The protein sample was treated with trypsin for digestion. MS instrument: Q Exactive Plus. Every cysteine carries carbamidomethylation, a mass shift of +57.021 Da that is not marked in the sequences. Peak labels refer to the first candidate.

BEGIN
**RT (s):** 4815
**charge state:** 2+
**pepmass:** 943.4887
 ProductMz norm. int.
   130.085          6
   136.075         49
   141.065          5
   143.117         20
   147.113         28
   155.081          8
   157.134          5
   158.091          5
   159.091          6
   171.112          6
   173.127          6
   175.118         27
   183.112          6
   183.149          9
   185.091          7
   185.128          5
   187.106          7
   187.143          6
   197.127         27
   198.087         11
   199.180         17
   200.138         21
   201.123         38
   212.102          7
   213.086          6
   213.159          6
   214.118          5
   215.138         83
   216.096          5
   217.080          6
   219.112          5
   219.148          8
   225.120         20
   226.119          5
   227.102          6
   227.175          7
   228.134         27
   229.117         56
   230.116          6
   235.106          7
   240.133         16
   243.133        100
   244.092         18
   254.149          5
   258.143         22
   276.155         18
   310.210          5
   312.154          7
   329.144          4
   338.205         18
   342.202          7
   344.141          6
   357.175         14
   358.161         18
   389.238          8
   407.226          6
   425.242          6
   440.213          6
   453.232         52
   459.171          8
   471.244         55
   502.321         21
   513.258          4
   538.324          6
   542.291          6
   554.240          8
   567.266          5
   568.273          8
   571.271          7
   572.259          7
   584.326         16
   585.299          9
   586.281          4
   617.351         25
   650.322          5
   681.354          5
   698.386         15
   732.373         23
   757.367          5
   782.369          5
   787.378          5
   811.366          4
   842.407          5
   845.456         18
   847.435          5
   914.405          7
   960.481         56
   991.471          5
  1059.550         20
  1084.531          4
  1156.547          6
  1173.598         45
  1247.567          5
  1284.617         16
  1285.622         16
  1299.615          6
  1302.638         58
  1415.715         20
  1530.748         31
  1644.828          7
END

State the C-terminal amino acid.
K, lysine.

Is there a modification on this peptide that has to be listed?
No reportable modification.

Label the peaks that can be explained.
y1 +K (147.113); y2 +E (276.155); y3 +I (389.238); y4 +L (502.321); y5 +D (617.351); y6 +D (732.373); y7 +L (845.456); y8 +D (960.481); y9 +V (1059.550); y10 +N (1173.598); y11 +E (1302.638); y12 +I (1415.715); y13 +D (1530.748); b2 +EL (243.133); b4 +ID (471.244); b5 +I (584.326); y1-17 (130.085); y2-18 (258.143); y11-18 (1284.617); y11-17 (1285.622); y13-17^2 (757.367); b2-18 (225.120); b3-18 (338.205); b4-18 (453.232); a2 (215.138); LI-28 internal (199.180); ID-28 internal (201.123); NV internal (214.118); EN-28 internal (216.096); LI internal (227.175); ID internal (229.117); EN internal (244.092); NVD internal (329.144); LID internal (342.202); DLD internal (344.141); IEN internal (357.175); DIE internal (358.161); DLDD internal (459.171)

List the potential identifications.
1) ELIDIENVDLDDLIEK: 99%